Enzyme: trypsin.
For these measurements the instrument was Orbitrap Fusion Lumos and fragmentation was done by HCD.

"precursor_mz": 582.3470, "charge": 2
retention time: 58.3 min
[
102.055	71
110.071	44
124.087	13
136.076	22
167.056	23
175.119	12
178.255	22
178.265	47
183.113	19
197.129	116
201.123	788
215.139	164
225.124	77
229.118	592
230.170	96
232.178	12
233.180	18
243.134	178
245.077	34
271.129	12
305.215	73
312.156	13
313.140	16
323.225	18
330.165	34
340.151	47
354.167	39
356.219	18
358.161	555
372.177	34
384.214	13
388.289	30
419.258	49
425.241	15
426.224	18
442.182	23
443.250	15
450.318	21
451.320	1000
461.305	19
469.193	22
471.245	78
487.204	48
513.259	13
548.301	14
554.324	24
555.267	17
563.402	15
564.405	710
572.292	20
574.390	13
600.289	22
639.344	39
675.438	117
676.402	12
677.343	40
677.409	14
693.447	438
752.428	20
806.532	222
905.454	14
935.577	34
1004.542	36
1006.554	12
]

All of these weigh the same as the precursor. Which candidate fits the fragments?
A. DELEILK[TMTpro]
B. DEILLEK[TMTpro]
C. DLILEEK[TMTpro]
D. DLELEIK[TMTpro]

Pick D, DLELEIK[TMTpro]. Ion matches (b and y): 7 for A, 6 for B, 3 for C and 9 for D.

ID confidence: 95%
Annotated peaks: 102.06 Imm-E, 201.12 a2, 215.14 internal LE-CO, 225.12 internal LE-H2O, 229.12 b2, 243.13 internal LE, 305.22 intact tag, 330.17 a3, 340.15 b3-H2O, 354.17 internal ELE-H2O, 356.22 internal LEL, 358.16 b3, 372.18 internal ELE, 443.25 a4, 451.32 y1, 471.25 b4, 564.41 y2, 572.29 a5, 600.29 b5, 675.44 y3-H2O, 693.45 y3, 806.53 y4, 935.58 y5